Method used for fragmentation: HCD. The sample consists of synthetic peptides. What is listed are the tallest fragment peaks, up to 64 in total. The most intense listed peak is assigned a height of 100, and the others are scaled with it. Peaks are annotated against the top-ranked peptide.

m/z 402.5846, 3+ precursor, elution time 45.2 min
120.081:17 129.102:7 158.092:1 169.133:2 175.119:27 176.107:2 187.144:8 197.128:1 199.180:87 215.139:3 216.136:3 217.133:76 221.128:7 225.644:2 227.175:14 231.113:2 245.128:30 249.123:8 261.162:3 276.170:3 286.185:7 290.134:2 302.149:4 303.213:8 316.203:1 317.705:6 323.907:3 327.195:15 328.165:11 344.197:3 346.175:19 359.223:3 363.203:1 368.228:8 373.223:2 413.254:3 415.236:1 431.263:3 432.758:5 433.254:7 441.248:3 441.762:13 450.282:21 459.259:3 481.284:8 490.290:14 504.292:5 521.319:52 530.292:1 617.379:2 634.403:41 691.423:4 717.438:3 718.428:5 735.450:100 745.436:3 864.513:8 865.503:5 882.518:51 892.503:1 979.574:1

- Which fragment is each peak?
  y6: 735.450
a2: 199.180
y3-17(2+): 217.133
y4: 521.319
y7: 882.518
y5: 634.403
int. PF: 245.128
y1: 175.119
y3: 450.282
int. PFT: 346.175
immonium F: 120.081
y8(3+): 327.195
y8(2+): 490.290
b2: 227.175
y7(2+): 441.762
int. PFT-18: 328.165
y8-18(2+): 481.284
y7-18: 864.513
y6(2+): 368.228
int. FT: 249.123
int. TI-28: 187.144
y2: 303.213
y3-17: 433.254
int. FT-28: 221.128
y2-17: 286.185
y5(2+): 317.705
y4-17: 504.292
y7-18(2+): 432.758
y6-17: 718.428
int. FK: 276.170
int. TI: 215.139
y6-18(2+): 359.223
y6-18: 717.438
int. IPFT: 459.259
y4(2+): 261.162
int. FT-18: 231.113
y3(2+): 225.644
y5-17: 617.379
y1-17: 158.092
int. TI-18: 197.128
y8: 979.574

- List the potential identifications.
  1. IIPFTIAFKR	firm, 99%